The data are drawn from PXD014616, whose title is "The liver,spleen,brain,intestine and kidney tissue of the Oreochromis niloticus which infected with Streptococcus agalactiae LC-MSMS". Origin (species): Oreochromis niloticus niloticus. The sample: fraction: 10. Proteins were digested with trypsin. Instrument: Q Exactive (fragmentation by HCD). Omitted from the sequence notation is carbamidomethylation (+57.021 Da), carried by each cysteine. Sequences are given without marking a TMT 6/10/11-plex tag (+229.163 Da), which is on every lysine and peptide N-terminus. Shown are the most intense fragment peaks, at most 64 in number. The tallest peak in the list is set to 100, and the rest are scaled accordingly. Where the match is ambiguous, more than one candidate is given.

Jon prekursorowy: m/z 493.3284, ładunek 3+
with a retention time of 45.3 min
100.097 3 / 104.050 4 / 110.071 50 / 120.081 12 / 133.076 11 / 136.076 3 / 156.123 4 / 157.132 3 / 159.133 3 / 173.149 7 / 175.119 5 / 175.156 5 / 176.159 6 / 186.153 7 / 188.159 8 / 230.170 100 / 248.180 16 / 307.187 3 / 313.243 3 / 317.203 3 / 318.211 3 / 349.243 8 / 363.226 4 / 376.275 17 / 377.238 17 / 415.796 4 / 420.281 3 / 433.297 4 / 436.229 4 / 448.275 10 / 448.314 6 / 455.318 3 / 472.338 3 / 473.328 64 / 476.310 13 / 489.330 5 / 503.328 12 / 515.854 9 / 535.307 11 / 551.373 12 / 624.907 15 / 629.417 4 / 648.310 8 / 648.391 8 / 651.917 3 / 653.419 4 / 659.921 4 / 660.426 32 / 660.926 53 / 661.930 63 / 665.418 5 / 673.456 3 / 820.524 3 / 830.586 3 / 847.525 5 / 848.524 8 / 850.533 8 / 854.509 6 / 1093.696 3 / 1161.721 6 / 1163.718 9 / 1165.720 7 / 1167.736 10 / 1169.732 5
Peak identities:
376.275	y1+
473.328	y2+
830.586	y3+
415.796	y3++
472.338	y4++
515.854	y5++
551.373	y6++
377.238	b1+
448.275	b2+
535.307	b3+
648.391	b4+
503.328	b5++
455.318	y2-H2O+
349.243	a1+
420.281	a2+
629.417	int ASLK
120.081	F immonium
230.170	cleaved tag
Putative peptide: FASLKPK 0.99
Chemical formula: C62[13C]12H123N12[15N]3O15
Precursor error: -0.2 ppm
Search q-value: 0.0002
From protein: EH domain-containing protein 1 (EHD1, I3JCP4)
Position in protein: 370-376
Measured neutral mass: 1476.963 Da
Residues the ladder does not order: none